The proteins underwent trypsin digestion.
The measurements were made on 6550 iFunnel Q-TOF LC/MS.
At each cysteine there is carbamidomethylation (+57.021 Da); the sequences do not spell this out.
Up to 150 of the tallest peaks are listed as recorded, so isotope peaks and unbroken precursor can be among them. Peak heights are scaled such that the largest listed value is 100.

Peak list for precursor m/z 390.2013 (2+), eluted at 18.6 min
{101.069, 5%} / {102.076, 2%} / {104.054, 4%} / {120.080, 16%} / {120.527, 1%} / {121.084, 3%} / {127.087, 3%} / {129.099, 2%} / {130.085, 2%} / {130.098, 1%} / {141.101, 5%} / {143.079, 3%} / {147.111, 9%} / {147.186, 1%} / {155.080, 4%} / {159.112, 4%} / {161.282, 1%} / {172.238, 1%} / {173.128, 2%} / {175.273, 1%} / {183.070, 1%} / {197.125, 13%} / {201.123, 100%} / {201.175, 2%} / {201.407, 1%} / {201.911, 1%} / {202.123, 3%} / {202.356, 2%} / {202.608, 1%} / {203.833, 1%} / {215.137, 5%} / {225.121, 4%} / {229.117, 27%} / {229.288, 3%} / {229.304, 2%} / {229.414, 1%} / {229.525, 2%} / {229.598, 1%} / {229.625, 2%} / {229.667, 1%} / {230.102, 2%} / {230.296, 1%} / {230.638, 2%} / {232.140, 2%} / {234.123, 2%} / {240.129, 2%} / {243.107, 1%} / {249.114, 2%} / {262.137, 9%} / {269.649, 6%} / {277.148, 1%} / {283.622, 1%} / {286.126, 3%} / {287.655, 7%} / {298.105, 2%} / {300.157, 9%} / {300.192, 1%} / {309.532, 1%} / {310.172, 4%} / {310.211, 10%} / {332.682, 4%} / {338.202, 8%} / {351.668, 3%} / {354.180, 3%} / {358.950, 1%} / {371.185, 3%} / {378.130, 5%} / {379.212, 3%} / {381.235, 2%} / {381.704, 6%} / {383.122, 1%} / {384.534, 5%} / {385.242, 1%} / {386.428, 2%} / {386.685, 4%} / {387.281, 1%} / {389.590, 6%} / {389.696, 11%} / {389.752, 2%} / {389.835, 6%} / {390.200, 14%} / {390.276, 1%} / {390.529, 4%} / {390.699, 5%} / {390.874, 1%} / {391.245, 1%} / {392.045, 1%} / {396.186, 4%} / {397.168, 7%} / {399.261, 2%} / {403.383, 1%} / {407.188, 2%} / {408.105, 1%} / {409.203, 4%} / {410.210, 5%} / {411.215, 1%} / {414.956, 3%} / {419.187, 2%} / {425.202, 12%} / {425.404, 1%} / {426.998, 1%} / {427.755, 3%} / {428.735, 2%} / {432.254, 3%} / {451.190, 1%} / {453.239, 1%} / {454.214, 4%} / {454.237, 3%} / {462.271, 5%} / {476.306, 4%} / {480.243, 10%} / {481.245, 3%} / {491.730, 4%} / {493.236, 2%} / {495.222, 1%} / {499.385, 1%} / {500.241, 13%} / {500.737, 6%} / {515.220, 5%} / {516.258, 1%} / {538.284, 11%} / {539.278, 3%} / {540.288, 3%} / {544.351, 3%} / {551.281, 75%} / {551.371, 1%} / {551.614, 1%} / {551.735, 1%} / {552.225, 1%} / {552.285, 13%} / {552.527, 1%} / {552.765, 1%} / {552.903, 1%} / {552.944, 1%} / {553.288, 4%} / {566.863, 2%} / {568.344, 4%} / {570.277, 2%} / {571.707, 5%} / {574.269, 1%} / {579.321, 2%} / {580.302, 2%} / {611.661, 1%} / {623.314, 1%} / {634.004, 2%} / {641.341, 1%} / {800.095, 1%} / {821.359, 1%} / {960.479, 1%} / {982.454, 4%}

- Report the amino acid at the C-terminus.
  K, that is, lysine.

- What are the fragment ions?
  120.08 [imm F], 121.08 [imm F isotope], 130.09 [y1-NH3], 143.08 [internal AA], 147.11 [y1], 201.12 [a2], 229.12 [b2], 262.14 [y2], 300.16 [b3], 332.68 [y6^2+], 371.19 [b4], 409.20 [y3], 480.24 [y4], 481.25 [y4 isotope], 500.24 [b5-H2O], 551.28 [y5]

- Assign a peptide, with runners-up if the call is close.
  - DLAAFDK: 0.99

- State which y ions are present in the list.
  y1, y2, y3, y4, y5 and y6.

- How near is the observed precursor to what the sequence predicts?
  We calculate m/z 390.2003, so the error is +2.5 ppm.

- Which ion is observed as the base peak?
  The peak at m/z 201.123 is the ion a2, which here means the first 2 residues (DL), charge 1+, minus CO.

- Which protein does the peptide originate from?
  Leukotriene A-4 hydrolase (LTA4H, P09960), residues 574 to 580.